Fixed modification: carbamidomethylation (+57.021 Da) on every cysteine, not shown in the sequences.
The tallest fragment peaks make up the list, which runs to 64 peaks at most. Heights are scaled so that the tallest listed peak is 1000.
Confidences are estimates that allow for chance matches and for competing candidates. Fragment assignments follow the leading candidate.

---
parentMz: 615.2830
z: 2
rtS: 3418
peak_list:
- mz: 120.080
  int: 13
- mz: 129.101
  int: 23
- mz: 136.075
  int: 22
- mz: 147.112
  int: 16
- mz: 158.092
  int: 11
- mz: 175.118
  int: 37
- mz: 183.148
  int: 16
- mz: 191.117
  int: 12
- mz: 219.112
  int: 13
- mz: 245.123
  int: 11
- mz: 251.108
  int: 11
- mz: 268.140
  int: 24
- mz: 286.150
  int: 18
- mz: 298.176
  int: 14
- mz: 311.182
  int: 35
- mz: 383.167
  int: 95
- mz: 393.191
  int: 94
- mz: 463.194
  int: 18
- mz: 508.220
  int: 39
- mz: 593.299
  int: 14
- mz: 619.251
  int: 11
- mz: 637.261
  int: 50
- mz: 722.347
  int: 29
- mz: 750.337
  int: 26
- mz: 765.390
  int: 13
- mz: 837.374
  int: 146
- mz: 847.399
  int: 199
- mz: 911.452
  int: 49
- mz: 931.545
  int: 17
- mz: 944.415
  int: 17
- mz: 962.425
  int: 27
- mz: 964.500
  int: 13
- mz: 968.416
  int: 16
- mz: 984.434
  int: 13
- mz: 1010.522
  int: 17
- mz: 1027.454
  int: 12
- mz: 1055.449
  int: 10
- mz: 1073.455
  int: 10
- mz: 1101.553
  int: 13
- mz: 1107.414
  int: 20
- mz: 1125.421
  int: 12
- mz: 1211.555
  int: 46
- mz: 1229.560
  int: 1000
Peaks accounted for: 175.118 (y1) | 393.191 (y3) | 508.220 (y4) | 637.261 (y5) | 750.337 (y6) | 847.399 (y7) | 962.425 (y8) | 268.140 (b2) | 383.167 (b3) | 593.299 (b5) | 722.347 (b6) | 837.374 (b7) | 968.416 (b8) | 1055.449 (b9) | 158.092 (y1-NH3) | 245.123 (y2-NH3) | 619.251 (y5-H2O) | 944.415 (y8-H2O) | 463.194 (b4-NH3) | 1027.454 (a9) | 1229.560 (precursor)
ID: (pyro)-QRDPIEDMSR - almost certain, 99%
PTMs: cyclisation to pyroglutamate on the N-terminus
Formula: C49H80N16O19S
Theoretical neutral mass: 1228.5506 Da
Explained intensity: 82%
Cleavages seen: 8 of 9
Protein match: Prothoracicotropic hormone (g.5525, A0A1B6EQ87)
Residues: 111-120
Neutral mass: 1228.551 Da
Residues whose order the peaks leave open: Q1-R2

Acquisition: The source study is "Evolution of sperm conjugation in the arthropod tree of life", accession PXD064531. Sample conditions: organism: Cuerna striata; material: spermatostyles (pooled from several males); extract: SDS-PAGE gel slice, in-gel tryptic digest; fraction: gel slice 4. Digestion protease: trypsin. Source instrument: Orbitrap Fusion Lumos.